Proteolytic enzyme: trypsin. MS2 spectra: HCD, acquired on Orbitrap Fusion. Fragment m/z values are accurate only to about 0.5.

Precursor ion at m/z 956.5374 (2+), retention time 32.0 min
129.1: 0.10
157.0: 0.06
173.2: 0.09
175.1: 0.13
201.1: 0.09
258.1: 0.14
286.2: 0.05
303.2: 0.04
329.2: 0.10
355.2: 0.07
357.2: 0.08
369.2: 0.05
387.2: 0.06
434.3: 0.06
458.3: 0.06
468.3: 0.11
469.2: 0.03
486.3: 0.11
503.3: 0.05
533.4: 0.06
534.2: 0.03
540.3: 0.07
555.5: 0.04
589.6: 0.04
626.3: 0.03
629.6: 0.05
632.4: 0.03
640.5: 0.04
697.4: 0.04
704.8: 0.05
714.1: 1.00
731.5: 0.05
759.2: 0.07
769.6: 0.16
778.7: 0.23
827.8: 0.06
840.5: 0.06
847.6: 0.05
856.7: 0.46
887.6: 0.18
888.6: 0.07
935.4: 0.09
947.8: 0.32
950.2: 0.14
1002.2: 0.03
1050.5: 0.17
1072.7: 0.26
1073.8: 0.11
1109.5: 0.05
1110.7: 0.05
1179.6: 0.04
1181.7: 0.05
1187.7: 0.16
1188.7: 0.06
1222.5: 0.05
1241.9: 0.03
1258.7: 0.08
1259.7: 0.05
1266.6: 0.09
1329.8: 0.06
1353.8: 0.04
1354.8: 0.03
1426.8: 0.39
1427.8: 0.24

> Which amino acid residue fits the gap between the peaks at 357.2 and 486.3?
The gap comes to 129.1. The residue that fits is glutamate (E), residue mass 129.0.

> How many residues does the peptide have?
Residues: 19.

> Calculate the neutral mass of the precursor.
From (m/z − 1.00728) × 2 we get 1911.060 Da.

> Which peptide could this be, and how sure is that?
TVGVEPAADGKGVVVVMKR (prob. 0.99)

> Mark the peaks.
y14^2 (714.1), y17^2 (856.7), y14 (1426.8), p-H2O^2 (947.8), y10 (1072.7), y14 iso1 (1427.8), y15^2 (778.7), y8 (887.6), y11 (1187.7), y15-H2O^2 (769.6), b3 (258.1), y1 (175.1), b5 (486.3), y10 iso1 (1073.8), b5-H2O (468.3), a4 (329.2), b2 (201.1), a2 (173.2), b4 (357.2), y12 (1258.7), y8 iso1 (888.6), y11 iso1 (1188.7), b9 (840.5), y4 (533.4), y13 (1329.8), y3 (434.3), a5 (458.3), y6 (731.5), y12 iso1 (1259.7), b13 (1181.7), y2-NH3 (286.2), a8 (697.4), y2 (303.2), y5 (632.4)

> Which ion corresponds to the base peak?
Identity of m/z 714.1: y14^2 - the last 14 residues (PAADGKGVVVVMKR), charge 2+.

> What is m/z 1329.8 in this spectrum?
m/z 1329.8 represents y13, namely the last 13 residues (AADGKGVVVVMKR), charge 1+.

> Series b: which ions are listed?
b2, b3, b4, b5, b9 and b13.